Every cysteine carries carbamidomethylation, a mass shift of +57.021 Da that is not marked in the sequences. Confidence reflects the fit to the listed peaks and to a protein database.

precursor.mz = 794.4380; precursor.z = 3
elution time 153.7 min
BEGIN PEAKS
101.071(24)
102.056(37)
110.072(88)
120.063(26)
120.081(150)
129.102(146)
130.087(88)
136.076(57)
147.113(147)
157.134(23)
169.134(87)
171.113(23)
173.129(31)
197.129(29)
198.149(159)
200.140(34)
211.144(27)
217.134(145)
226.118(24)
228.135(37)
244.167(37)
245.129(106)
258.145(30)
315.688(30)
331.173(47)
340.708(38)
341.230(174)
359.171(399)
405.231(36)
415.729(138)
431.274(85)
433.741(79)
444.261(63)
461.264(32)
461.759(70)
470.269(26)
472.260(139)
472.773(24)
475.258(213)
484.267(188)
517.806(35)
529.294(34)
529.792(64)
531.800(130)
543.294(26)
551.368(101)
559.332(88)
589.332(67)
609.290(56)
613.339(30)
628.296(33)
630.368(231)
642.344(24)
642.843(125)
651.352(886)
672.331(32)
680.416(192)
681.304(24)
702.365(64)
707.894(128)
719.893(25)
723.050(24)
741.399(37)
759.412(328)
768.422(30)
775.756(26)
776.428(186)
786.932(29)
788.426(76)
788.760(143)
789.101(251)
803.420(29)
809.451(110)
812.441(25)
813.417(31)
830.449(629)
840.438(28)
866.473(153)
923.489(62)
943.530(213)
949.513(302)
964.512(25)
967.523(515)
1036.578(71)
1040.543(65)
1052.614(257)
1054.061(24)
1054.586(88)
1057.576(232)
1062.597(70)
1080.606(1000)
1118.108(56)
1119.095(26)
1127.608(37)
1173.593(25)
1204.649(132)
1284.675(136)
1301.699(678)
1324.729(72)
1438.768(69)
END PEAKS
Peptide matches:
  RIAPLEEGTLPFNLAEAQRQK: 99%
Calculated mass: 2380.2863 Da
Share of listed intensity explained: 86%
Bonds covered: 17 of 20
Taxon: Homo sapiens
Residues whose order the peaks leave open: R1-A3, P4-L5
Marked peaks: b10 = 1080.606 | y11^2+ = 651.352 | y11 = 1301.699 | y7 = 830.449 | b9 = 967.523 | int(PFN) = 359.171 | y6 = 759.412 | b9-H2O = 949.513 | a10 = 1052.614 | precursor-NH3^3+ isotope = 789.101 | y9 = 1057.576 | y5 = 630.368 | y8 = 943.530 | b9-H2O^2+ = 475.258 | b6 = 680.416 | b9^2+ = 484.267 | b14^2+ = 776.428 | b3 = 341.230 | b8 = 866.473 | F immonium = 120.081 | y1 = 147.113 | y1-H2O = 129.102 | int(PF-CO) = 217.134 | precursor-NH3^3+ = 788.760 | y7^2+ = 415.729 | y11-NH3 = 1284.675 | y10 = 1204.649 | b10-H2O^2+ = 531.800 | y12^2+ = 707.894 | y11-NH3^2+ = 642.843 | b7 = 809.451 | int(PF) = 245.129 | b5 = 551.368 | y1-NH3 = 130.087 | y4 = 559.332 | y3 = 431.274 | b8^2+ = 433.741 | precursor-H2O^3+ = 788.426 | b12 = 1324.729 | b10-H2O = 1062.597 | b13 = 1438.768 | b11^2+ = 589.332 | y9-NH3 = 1040.543 | b20^2+ = 1118.108 | b6^2+ = 340.708 | E immonium = 102.056 | int(NL) = 228.135 | y6-H2O = 741.399 | b7^2+ = 405.231 | int(NL-CO) = 200.140 | y9^2+ = 529.294 | int(PFNLAE) = 672.331 | y7-NH3 = 813.417 | y2-NH3 = 258.145 | y5-NH3 = 613.339 | y5^2+ = 315.688 | y14^2+ = 786.932 | int(PL) = 211.144 | int(PFNLA) = 543.294 | b13^2+ = 719.893 | y7-H2O = 812.441 | y11-H2O^2+ = 642.344 | Q immonium = 101.071 | b19^2+ = 1054.061

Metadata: Sample origin: Homo sapiens. Recorded for this sample: method: Q Exactive, LC-MS/MS. Fragmentation by HCD.